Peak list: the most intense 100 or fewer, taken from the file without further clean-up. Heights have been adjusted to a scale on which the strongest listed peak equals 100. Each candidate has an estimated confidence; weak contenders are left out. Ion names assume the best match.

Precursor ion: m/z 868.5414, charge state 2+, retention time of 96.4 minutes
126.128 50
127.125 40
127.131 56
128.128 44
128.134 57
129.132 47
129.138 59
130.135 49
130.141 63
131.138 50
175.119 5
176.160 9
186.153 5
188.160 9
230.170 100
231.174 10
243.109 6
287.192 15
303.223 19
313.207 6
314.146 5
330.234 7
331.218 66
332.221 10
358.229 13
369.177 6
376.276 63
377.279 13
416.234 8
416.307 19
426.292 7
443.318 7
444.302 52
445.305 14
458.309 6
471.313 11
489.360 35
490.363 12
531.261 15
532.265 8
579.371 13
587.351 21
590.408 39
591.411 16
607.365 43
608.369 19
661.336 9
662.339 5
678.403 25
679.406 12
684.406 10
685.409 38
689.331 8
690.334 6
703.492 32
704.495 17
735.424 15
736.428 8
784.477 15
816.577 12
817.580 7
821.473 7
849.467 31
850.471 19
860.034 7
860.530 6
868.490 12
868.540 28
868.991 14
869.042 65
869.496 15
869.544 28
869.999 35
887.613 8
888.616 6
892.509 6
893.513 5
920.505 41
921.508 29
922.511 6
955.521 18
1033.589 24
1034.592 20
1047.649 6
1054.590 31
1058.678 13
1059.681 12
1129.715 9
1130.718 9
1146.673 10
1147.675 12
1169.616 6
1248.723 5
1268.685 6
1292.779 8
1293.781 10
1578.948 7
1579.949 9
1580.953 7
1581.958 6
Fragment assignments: 230.170 = cleaved tag; 331.218 = b1; 130.141 = reporter; 376.276 = y1; 129.138 = reporter; 128.134 = reporter; 127.131 = reporter; 444.302 = b2; 126.128 = reporter; 131.138 = reporter; 130.135 = reporter; 129.132 = reporter; 128.128 = reporter; 607.365 = b3; 920.505 = b7; 127.125 = reporter; 590.408 = y3; 489.360 = y2; 703.492 = y4; 849.467 = b6; 921.508 = b7 13C; 868.540 = precursor(2+); 678.403 = b4; 1033.589 = b8; 1034.592 = b8 13C; 303.223 = a1; 416.307 = a2; 850.471 = b6 13C; 608.369 = b3 13C; 704.495 = y4 13C; 591.411 = y3 13C; 735.424 = b5; 445.305 = b2 13C; 377.279 = y1 13C; 1058.678 = y8; 579.371 = a3; 816.577 = y5; 1059.681 = y8 13C; 679.406 = b4 13C; 1147.675 = b9 13C; 490.363 = y2 13C; 231.174 = cleaved tag 13C; 332.221 = b1 13C; 1293.781 = y10 13C; 1146.673 = b9; 1129.715 = y9; 1130.718 = y9 13C; 736.428 = b5 13C; 887.613 = y6; 1292.779 = y10; 821.473 = a6; 860.034 = precursor-NH3(2+); 817.580 = y5 13C; 426.292 = b2-H2O; 860.530 = precursor-NH3(2+) 13C; 892.509 = a7; 243.109 = int(AGN); 888.616 = y6 13C; 922.511 = b7 13C2; 314.146 = int(AGNA); 893.513 = a7 13C
Candidate: [TMT6plex]-TIYAGNAILTLK[TMT6plex]
Reliability: 0.99
Other possibilities: -
Mods: a TMT 6/10/11-plex tag on the N-terminus and a TMT 6/10/11-plex tag on K12
Molecular formula: C75[13C]8H140N16[15N]2O21
Monoisotopic mass: 1735.0650 Da
Error: +1.9 ppm
Cleavages seen: 11 of 11
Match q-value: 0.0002
Species: Drosophila melanogaster

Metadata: Derived from Drosophila melanogaster. Experimental condition: run type: fraction series; strain: w1118; material: thorax (skeletal muscle), male; mixed conditions: age 1 week and 8 weeks; fraction: 14. Peptides were generated by digestion with trypsin. Tandem mass spectra were obtained on Orbitrap Fusion by means of HCD fragmentation.